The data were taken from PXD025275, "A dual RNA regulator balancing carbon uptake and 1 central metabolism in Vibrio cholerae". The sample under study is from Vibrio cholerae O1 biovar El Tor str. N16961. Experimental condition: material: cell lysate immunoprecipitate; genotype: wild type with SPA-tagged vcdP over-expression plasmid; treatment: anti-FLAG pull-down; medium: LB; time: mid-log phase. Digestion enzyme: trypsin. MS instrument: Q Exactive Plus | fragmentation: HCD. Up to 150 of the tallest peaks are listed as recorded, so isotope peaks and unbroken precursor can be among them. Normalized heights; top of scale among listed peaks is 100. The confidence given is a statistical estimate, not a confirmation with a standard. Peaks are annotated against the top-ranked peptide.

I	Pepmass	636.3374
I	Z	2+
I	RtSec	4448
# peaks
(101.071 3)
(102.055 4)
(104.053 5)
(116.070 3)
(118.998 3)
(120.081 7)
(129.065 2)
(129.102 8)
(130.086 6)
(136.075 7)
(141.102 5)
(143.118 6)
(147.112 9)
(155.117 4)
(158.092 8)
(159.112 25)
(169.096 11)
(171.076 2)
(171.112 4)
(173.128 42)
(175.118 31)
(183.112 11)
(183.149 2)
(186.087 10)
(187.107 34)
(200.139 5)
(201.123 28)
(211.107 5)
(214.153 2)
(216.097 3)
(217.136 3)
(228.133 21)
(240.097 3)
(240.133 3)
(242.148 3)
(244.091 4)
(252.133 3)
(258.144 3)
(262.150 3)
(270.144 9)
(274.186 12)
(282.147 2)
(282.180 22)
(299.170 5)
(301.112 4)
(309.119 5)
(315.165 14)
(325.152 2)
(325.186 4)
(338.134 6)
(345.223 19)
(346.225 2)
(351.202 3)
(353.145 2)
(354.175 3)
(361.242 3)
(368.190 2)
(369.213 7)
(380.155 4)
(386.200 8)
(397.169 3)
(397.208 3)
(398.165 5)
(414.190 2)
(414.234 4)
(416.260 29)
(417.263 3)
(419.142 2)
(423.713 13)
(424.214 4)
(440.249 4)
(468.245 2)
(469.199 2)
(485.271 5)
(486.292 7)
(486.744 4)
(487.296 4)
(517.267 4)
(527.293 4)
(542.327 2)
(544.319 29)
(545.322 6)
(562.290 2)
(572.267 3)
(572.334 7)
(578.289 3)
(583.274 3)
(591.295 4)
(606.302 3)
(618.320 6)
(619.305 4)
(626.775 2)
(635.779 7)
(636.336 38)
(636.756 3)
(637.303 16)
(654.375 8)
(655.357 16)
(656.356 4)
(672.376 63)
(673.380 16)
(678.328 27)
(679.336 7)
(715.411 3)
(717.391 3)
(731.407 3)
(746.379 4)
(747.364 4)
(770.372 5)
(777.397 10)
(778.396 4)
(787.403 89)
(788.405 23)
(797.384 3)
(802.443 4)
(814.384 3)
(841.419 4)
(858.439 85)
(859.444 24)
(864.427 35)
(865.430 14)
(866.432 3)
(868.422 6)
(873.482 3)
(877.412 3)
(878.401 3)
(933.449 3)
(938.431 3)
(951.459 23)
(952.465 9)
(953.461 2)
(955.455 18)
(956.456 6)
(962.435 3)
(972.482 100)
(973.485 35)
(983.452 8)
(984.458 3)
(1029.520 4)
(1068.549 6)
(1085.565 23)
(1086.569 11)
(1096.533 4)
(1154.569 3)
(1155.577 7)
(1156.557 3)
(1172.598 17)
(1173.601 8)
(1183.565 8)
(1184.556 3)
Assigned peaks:
  972.482 y9
  787.403 y7
  858.439 y8
  672.376 y6
  173.128 internal-SL-28
  636.336 p(2+)
  973.485 y9 13C
  187.107 b2
  175.118 y1
  416.260 y4
  544.319 y5
  201.123 internal-SL
  159.112 a2
  859.444 y8 13C
  788.405 y7 13C
  1085.565 y10
  282.180 b3-18
  228.133 internal-LN
  345.223 y3
  955.455 y9-17
  1172.598 y11
  673.380 y6 13C
  315.165 internal-SLN
  274.186 y2
  183.112 internal-SL-18
  1086.569 y10 13C
  169.096 b2-18
  186.087 internal-NA
  386.200 internal-SLNA
  158.092 y1-17
  1173.601 y11 13C
  1155.577 y11-17
  1068.549 y10-17
  956.456 y9-17 13C
  143.118 internal-AV-28
  545.322 y5 13C
  299.170 internal-LNA
  770.372 y7-17
  200.139 internal-LN-28
  485.271 b5
  414.234 b4
  527.293 y5-17
  301.112 internal-NAD
  841.419 y8-17
  171.112 internal-AV
  486.744 y9(2+)
  244.091 internal-DQ
  397.208 b4-17
  417.263 y4 13C
  578.289 y11-17(2+)
  101.071 immonium Q
  583.274 b6-17
  216.097 internal-DQ-28
  242.148 internal-AAV
  468.245 b5-17
  346.225 y3 13C
Top hit: VSLNADQQAAVR
Confidence: 0.99
PTMs: none; Calculated mass: 1270.6630 Da; Matched intensity: 67%; Taxon: Vibrio cholerae; Measured neutral mass: 1270.660 Da; Order not fixed by the main ion series: none